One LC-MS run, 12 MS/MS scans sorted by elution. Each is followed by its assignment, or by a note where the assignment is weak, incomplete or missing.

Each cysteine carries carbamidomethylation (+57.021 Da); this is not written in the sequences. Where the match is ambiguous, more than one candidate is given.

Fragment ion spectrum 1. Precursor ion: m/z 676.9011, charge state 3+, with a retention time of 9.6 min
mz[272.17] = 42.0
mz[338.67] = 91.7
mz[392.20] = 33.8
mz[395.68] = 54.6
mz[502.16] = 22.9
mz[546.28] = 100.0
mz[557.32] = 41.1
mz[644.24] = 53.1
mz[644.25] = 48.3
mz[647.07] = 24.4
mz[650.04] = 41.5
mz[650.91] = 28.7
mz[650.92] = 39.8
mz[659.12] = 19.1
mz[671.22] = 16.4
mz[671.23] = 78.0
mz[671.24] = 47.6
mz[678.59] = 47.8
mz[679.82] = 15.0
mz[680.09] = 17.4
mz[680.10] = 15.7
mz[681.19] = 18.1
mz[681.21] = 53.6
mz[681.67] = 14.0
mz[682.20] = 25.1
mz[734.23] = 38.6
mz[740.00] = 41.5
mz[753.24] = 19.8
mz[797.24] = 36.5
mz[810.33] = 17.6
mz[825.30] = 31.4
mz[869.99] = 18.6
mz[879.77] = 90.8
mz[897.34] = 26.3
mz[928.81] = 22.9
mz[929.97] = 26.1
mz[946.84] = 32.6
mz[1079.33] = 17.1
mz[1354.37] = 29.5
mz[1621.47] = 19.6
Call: HY(+79.97)NGEAY(+79.97)EDDEHHPR
Probability correct: 0.90
Next best: none
Molecular formula: C79H107N25O35P2; Explained intensity: 24%; Neutral mass: 2027.681 Da
Peaks accounted for: 272.17 -> y(2) | 392.20 -> y(3)-17 | 395.68 -> y(6)(2+) | 546.28 -> y(4) | 644.24 -> precursor-98(3+) | 671.22 -> precursor-17(3+) | 681.19 -> b(5) | 734.23 -> b(6)-18

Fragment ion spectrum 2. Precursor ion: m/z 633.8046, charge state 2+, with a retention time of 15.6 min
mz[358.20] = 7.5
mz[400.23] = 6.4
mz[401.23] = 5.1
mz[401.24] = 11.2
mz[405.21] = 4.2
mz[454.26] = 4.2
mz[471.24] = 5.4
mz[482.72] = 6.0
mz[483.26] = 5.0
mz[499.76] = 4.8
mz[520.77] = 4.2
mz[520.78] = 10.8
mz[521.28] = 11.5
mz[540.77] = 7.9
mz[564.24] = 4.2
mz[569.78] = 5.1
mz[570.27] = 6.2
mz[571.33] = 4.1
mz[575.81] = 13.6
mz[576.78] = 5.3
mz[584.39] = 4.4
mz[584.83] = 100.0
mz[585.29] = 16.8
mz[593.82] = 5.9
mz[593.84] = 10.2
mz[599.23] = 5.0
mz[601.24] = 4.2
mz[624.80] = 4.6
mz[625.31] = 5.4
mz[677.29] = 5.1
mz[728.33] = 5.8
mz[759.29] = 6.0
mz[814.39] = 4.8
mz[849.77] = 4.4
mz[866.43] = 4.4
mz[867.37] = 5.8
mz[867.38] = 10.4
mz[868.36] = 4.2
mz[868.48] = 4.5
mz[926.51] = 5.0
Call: SVGRPPGPY(+79.97)TR
Probability correct: 0.55
Next best: SVGRPPGPYT(+79.97)R, probability 0.05
Neutral mass: 1265.595 Da
Peaks accounted for (first sequence): 400.23 -> b(4) | 584.83 -> precursor-98(2+) | 599.23 -> y(4)-17 | 624.80 -> precursor-18(2+) | 867.38 -> y(7)

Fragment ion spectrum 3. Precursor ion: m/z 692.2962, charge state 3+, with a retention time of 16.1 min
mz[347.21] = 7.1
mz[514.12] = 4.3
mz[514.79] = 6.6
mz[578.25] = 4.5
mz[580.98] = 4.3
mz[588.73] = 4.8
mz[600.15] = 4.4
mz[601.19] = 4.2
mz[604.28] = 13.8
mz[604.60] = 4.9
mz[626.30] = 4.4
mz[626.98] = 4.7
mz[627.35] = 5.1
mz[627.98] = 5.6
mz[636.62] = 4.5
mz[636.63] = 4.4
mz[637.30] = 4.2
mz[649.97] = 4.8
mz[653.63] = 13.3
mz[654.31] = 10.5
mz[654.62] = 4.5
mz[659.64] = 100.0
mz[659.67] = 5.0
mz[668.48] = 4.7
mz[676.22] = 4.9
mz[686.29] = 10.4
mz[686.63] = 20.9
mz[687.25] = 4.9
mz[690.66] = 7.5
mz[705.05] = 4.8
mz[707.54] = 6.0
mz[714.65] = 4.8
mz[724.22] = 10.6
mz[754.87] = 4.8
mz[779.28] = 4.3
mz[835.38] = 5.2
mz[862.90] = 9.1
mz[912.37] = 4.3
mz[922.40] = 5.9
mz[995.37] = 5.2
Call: S(+79.97)PSSESS(+79.97)PQHPTPPARPR
Probability correct: 0.25
Next best: S(+79.97)PSSES(+79.97)SPQHPTPPARPR, probability 0.10; S(+79.97)PS(+79.97)SESSPQHPTPPARPR, probability 0.10; S(+79.97)PSS(+79.97)ESSPQHPTPPARPR, probability 0.05
Neutral mass: 2073.867 Da
Peaks accounted for (first sequence): 347.21 -> y(6)(2+) | 514.79 -> y(9)(2+) | 604.28 -> y(16)(3+) | 627.35 -> y(11)(2+) | 636.63 -> y(17)(3+) | 659.64 -> precursor-98(3+) | 686.29 -> precursor-18(3+) | 686.63 -> precursor-17(3+) | 724.22 -> b(7)-98

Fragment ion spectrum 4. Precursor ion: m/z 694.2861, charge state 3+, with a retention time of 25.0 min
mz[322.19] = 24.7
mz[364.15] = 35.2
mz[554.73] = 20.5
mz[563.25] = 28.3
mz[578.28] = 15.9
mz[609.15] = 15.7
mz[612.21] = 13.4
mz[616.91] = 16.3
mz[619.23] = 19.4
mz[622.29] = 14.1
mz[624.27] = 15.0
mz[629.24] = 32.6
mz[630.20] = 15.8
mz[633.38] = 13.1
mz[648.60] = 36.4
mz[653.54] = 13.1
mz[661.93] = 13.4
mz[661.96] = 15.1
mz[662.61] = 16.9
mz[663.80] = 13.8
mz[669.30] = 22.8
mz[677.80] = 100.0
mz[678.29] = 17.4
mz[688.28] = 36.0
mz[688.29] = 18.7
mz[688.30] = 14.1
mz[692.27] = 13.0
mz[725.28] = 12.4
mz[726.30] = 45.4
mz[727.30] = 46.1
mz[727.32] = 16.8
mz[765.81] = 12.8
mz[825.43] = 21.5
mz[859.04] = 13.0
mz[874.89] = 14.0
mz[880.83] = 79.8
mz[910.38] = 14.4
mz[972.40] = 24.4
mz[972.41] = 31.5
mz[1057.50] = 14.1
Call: HPPDEDFRS(+79.97)PQEEDFR
Probability correct: 0.60
Next best: none
Neutral mass: 2079.836 Da
Peaks accounted for: 322.19 -> y(2) | 648.60 -> y(15)(3+) | 688.28 -> precursor-18(3+) | 874.89 -> y(14)-98(2+) | 972.40 -> y(15)(2+)

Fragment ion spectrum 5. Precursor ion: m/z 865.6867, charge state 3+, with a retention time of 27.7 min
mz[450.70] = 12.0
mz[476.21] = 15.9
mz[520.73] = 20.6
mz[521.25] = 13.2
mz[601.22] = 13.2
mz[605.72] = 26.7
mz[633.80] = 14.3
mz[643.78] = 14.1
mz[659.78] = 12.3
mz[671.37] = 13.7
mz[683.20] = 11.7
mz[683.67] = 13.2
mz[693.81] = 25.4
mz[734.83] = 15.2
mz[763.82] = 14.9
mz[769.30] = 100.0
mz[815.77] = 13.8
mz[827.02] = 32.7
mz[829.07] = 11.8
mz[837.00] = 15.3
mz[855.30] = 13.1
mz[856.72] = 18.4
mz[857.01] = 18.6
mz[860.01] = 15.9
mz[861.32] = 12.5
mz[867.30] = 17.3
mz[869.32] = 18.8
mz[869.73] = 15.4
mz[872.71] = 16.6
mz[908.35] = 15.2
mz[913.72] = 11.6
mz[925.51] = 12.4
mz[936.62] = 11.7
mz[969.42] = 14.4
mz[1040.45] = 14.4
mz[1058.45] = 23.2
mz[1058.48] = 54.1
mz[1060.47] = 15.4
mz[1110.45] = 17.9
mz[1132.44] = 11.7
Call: HTGMASIDSSAPETTSDS(+79.97)S(+79.97)PTLSR
Probability correct: 0.10
Next best: HTGMASIDSSAPETTS(+79.97)DSS(+79.97)PTLSR, probability 0.10; HTGMASIDSSAPETTSDSS(+79.97)PTLS(+79.97)R, probability 0.05; HTGMASIDSSAPET(+79.97)TSDSS(+79.97)PTLSR, probability 0.05
Neutral mass: 2594.038 Da
Peaks accounted for (first sequence): 450.70 -> b(9)(2+) | 520.73 -> b(11)-18(2+) | 605.72 -> y(10)(2+) | 734.83 -> b(15)-18(2+) | 769.30 -> y(13)(2+) | 860.01 -> precursor-17(3+) | 969.42 -> b(10)-18 | 1040.45 -> b(11)-18 | 1058.45 -> b(11)

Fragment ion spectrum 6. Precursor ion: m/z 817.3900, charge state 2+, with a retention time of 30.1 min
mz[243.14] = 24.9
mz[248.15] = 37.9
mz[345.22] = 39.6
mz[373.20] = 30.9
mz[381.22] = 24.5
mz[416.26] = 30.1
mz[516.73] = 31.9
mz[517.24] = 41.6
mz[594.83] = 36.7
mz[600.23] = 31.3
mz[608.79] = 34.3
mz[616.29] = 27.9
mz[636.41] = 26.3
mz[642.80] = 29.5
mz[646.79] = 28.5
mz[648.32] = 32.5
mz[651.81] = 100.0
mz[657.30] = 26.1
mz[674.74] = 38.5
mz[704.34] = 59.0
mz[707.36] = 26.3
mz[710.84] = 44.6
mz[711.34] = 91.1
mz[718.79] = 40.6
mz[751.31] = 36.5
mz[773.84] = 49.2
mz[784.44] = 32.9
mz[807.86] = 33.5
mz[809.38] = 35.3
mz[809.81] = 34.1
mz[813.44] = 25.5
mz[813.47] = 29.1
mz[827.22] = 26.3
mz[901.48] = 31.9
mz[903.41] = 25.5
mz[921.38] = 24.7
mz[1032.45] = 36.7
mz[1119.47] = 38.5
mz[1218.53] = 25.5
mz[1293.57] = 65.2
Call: VNKPMELY(+79.97)YAPTK
Probability correct: 0.55
Next best: VNKPMELYY(+79.97)APTK, probability 0.30
Neutral mass: 1632.765 Da
Peaks accounted for (first sequence): 345.22 -> y(3) | 416.26 -> y(4) | 646.79 -> y(10)(2+) | 710.84 -> y(11)(2+) | 1218.53 -> b(9)

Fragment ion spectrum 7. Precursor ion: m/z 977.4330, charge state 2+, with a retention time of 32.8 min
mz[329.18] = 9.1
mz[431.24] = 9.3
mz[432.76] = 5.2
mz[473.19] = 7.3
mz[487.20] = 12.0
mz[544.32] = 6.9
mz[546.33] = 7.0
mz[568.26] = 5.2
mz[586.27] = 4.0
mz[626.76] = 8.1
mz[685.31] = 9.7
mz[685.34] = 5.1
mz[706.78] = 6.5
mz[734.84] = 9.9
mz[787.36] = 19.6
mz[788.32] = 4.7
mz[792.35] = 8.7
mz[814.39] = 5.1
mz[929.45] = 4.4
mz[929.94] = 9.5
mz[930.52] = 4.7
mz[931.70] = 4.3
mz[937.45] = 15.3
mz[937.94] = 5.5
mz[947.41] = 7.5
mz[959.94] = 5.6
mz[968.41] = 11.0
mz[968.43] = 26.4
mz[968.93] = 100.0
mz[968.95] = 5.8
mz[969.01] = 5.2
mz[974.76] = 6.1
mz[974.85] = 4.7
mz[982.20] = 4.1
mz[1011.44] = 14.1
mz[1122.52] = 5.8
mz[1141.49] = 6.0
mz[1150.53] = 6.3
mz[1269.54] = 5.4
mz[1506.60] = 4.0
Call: EELDVVEESHY(+79.97)IQQR
Probability correct: 0.98
Next best: none
Molecular formula: C80H125N22O33P; Explained intensity: 55%; Neutral mass: 1952.851 Da
Peaks accounted for: 431.24 -> y(3) | 487.20 -> b(4) | 544.32 -> y(4) | 568.26 -> b(5)-18 | 586.27 -> b(5) | 626.76 -> y(9)-17(2+) | 685.34 -> b(6) | 787.36 -> y(5) | 814.39 -> b(7) | 968.43 -> precursor-18(2+) | 968.93 -> precursor-17(2+) | 1011.44 -> y(7) | 1269.54 -> y(9)

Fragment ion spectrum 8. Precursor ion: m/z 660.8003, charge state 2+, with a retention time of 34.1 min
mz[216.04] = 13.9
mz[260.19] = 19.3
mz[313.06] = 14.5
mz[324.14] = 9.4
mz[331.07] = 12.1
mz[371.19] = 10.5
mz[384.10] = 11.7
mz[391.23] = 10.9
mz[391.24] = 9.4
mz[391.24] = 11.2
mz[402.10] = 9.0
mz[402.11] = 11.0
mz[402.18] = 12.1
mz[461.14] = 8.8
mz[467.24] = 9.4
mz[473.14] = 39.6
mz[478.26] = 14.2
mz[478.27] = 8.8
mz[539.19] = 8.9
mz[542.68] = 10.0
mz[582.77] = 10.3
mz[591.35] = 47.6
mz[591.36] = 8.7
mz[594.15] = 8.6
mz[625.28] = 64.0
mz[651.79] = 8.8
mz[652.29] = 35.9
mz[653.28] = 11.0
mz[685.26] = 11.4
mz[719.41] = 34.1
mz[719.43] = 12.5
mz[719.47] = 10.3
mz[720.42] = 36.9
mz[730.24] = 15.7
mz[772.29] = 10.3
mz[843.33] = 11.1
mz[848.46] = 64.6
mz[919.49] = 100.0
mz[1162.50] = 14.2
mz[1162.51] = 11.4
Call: ASY(+79.97)AEQLSMLK
Probability correct: 0.99
Next best: none
Molecular formula: C54H90N13O21PS; Explained intensity: 68%; Neutral mass: 1319.586 Da
Peaks accounted for: 216.04 -> Imm-Y(ph) | 260.19 -> y(2) | 313.06 -> int(SY(+79.97)-18) | 331.07 -> int(SY(+79.97)) | 384.10 -> b(3)-18 | 391.24 -> y(3) | 402.11 -> b(3) | 473.14 -> b(4) | 478.27 -> y(4) | 591.35 -> y(5) | 625.28 -> y(10)(2+) | 651.79 -> precursor-18(2+) | 652.29 -> precursor-17(2+) | 719.41 -> y(6) | 730.24 -> b(6) | 843.33 -> b(7) | 848.46 -> y(7) | 919.49 -> y(8) | 1162.51 -> y(9)

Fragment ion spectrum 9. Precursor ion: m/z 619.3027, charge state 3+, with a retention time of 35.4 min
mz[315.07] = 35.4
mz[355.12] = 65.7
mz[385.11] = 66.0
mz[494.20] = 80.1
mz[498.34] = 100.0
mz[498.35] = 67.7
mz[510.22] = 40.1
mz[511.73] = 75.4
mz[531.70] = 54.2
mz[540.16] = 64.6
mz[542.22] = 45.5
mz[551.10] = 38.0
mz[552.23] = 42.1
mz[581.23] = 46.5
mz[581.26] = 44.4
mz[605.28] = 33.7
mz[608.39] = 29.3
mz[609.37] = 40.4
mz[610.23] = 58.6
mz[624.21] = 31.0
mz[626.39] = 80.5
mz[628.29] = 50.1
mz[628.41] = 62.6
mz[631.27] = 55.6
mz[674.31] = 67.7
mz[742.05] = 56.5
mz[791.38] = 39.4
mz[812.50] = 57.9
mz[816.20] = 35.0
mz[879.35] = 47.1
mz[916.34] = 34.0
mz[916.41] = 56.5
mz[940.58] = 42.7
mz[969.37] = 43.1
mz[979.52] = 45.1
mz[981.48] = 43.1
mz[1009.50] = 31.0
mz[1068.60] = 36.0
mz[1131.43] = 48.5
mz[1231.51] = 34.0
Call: STQQDIY(+79.97)AGSVQPILR
Probability correct: 0.70
Next best: S(+79.97)TQQDIYAGSVQPILR, probability 0.15; ST(+79.97)QQDIYAGSVQPILR, probability 0.05
Neutral mass: 1854.886 Da
Peaks accounted for (first sequence): 498.34 -> y(4) | 542.22 -> b(5)-18 | 609.37 -> y(5)-17 | 626.39 -> y(5) | 812.50 -> y(7) | 916.34 -> b(7) | 969.37 -> b(8)-18 | 1131.43 -> b(10)

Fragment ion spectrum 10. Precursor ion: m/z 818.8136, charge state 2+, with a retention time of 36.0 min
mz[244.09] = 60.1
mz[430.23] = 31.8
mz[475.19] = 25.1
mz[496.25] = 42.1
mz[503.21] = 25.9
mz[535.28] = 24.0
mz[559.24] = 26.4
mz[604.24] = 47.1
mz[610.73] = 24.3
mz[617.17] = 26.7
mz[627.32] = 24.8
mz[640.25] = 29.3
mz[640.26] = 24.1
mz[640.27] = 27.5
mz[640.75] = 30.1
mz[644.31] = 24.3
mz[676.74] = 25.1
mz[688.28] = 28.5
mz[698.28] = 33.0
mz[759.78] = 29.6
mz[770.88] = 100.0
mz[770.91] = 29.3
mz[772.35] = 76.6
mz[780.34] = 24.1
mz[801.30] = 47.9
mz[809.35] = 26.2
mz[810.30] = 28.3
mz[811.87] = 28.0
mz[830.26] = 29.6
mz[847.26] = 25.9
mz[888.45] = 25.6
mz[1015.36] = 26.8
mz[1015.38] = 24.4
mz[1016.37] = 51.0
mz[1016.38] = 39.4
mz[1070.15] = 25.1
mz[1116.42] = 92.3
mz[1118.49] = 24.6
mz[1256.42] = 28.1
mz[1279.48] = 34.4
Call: ENNYTY(+79.97)EFDFSK
Probability correct: 0.99
Next best: none
Molecular formula: C71H94N15O28P; Explained intensity: 33%; Neutral mass: 1635.613 Da
Peaks accounted for: 496.25 -> y(4) | 604.24 -> b(5)-18 | 640.25 -> y(9)(2+) | 640.75 -> y(9)(2+) 13C | 772.35 -> y(6) | 810.30 -> precursor-17(2+) | 847.26 -> b(6)-18 | 1015.38 -> y(7) | 1116.42 -> y(8) | 1256.42 -> b(9) | 1279.48 -> y(9)

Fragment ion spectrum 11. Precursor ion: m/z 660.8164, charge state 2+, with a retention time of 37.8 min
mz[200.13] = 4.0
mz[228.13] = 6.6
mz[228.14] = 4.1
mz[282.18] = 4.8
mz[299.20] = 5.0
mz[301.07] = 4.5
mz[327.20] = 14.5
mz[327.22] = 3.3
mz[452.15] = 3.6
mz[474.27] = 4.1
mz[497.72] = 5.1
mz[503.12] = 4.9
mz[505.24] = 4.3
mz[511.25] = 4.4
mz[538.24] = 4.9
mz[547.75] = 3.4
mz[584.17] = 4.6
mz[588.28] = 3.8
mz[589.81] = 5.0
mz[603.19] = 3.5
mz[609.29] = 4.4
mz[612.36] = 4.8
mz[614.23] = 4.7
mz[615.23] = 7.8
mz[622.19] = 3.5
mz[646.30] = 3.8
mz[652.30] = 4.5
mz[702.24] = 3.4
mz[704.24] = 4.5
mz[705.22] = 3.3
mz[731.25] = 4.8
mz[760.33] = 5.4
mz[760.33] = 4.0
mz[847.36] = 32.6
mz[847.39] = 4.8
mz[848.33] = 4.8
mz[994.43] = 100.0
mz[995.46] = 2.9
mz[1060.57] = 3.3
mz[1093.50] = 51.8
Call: NLVFSDGY(+79.97)VVK
Probability correct: 0.99
Next best: none
Molecular formula: C58H90N13O20P; Explained intensity: 68%; Neutral mass: 1319.618 Da
Peaks accounted for: 228.13 -> b(2) | 299.20 -> a(3) | 327.20 -> b(3) | 474.27 -> b(4) | 497.72 -> y(8)(2+) | 503.12 -> int(SDGY(+79.97)) | 538.24 -> y(9)-18(2+) | 588.28 -> y(4) | 652.30 -> precursor-17(2+) | 760.33 -> y(6) | 847.36 -> y(7) | 994.43 -> y(8) | 1093.50 -> y(9)

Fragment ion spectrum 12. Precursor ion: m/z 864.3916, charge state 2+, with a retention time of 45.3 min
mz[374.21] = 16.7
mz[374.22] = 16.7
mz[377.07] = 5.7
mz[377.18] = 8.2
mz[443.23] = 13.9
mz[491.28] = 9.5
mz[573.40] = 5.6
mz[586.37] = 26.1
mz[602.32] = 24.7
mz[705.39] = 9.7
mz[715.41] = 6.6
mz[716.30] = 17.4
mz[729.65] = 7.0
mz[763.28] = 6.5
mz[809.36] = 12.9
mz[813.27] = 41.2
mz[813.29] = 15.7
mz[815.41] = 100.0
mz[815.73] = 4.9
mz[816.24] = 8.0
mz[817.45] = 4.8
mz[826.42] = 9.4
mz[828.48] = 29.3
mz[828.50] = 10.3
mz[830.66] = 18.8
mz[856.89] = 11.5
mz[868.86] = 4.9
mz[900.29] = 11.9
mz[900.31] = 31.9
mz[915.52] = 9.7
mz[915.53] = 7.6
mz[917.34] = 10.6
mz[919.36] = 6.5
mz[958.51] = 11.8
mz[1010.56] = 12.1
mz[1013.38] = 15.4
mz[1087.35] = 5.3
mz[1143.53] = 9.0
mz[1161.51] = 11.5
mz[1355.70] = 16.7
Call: LPYLVELSPDGS(+79.97)DSR
Probability correct: 0.80
Next best: LPYLVELSPDGSDS(+79.97)R, probability 0.05
Neutral mass: 1726.769 Da
Peaks accounted for (first sequence): 374.21 -> b(3) | 377.18 -> y(3) | 586.37 -> b(5) | 602.32 -> int(PYLVE) | 715.41 -> b(6) | 813.27 -> y(7) | 815.41 -> precursor-98(2+) | 828.48 -> b(7) | 900.31 -> y(8) | 915.52 -> b(8) | 1013.38 -> y(9) | 1143.53 -> y(11)-98

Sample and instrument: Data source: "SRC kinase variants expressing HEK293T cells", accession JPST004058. The sample material stems from Homo sapiens. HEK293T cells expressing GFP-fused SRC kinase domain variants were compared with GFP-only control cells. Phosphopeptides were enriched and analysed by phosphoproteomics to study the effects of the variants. The enzyme used for digestion was trypsin.